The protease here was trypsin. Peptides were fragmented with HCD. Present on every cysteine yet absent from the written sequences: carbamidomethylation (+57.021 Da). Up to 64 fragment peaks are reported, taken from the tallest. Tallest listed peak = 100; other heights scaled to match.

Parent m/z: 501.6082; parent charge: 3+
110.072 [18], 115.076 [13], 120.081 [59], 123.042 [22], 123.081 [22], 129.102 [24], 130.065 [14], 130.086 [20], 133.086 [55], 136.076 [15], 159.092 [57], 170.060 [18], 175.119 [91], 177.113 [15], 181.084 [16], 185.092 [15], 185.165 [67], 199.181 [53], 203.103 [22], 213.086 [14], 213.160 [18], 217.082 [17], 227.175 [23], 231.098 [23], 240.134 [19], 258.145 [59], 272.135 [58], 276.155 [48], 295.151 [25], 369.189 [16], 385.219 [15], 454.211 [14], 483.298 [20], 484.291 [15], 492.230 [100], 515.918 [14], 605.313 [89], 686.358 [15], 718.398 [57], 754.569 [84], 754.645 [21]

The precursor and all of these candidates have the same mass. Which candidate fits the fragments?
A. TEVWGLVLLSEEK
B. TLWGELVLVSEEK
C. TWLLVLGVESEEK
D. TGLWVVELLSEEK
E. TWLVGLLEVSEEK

A (TEVWGLVLLSEEK).

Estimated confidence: confident, 99%
Peak annotations: y1-H2O (129.102); y1-NH3 (130.086); Imm-W (159.092); y3++ (203.103); b2-H2O (213.086); b2 (231.098); y2-H2O (258.145); y2 (276.155); y4 (492.230); y5 (605.313); b6 (686.358); y6 (718.398)